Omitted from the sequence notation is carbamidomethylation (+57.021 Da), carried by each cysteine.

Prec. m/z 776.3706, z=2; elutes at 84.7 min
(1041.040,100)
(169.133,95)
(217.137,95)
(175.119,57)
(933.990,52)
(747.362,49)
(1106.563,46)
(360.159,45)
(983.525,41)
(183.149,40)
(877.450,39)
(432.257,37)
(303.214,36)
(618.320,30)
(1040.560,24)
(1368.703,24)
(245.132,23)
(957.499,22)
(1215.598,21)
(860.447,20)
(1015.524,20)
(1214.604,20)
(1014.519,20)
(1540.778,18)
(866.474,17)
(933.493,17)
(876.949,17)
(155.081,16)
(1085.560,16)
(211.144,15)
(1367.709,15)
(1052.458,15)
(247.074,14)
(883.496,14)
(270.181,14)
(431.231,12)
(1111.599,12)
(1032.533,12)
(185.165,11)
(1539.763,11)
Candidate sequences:
  IGVMVEFDGDEAAAK: 0.60
  something unlisted: 0.40
Neutral mass: 1550.727 Da
Fragment annotation: 1052.46 (y(10)); 270.18 (b(3))

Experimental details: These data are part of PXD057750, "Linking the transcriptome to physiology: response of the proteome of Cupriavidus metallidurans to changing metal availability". The sample is from Cupriavidus metallidurans CH34. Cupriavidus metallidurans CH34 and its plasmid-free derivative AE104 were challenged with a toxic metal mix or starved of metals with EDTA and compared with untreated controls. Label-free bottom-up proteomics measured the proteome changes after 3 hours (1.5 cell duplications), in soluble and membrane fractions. Experimental condition: medium: Tris-buffered mineral salt medium with sodium gluconate. Proteolysis was carried out with trypsin. The instrument in this experiment was Orbitrap Exploris 480; ions were fragmented by HCD.